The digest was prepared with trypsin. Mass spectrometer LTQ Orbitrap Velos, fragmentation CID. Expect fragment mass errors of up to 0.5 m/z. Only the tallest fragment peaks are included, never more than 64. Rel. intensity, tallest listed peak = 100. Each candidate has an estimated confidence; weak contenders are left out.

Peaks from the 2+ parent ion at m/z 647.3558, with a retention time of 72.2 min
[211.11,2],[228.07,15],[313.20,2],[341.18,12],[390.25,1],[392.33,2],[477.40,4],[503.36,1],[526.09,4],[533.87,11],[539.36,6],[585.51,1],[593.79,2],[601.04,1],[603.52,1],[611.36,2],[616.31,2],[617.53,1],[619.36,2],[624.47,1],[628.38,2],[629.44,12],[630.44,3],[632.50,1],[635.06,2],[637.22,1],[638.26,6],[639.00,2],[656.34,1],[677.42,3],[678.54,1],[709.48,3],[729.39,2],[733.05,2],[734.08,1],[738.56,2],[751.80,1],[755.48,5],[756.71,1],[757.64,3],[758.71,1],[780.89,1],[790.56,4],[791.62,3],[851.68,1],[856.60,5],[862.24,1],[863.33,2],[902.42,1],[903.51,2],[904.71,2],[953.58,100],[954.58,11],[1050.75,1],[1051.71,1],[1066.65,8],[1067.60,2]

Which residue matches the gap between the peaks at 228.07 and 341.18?
The difference is 113.11, which corresponds to leucine or isoleucine (L/I), residue mass 113.08.

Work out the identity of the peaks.
- y5, 539.36
- y7 +AV, 709.48
- y8 +F, 856.60
- y9 +P, 953.58
- y9++, 477.40
- y10 +I, 1066.65
- y10++, 533.87
- b2 +LN, 228.07
- b3 +I, 341.18
- b7, 755.48
- b2-NH3, 211.11
- a6, 628.38
- y9 13C, 954.58
- y10 13C, 1067.60

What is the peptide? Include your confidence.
{"LNIPFAVFGGMK": "99%"}